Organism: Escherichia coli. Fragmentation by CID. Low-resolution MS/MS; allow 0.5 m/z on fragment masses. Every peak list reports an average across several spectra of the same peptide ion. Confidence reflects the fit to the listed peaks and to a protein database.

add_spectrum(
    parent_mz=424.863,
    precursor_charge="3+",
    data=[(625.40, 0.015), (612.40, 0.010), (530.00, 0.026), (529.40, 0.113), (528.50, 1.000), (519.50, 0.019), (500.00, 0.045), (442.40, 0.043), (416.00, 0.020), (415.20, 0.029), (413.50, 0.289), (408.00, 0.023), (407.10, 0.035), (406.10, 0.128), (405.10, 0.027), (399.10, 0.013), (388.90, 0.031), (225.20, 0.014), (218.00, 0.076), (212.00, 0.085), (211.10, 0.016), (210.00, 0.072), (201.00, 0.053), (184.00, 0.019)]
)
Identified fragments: b2 (218.00), y11+++ (406.10), y8++ (442.40), y9++ (500.00), y10++ (528.50)
ID: GC[+57.0215]GDSAITAHQR (high)
Modified residues: carbamidomethylation on C2
Elemental formula: C49H81N19O19S
Calculated monoisotopic mass: 1271.5677 Da
Protein's organism: Escherichia coli
Order not fixed by the main ion series: S5-R12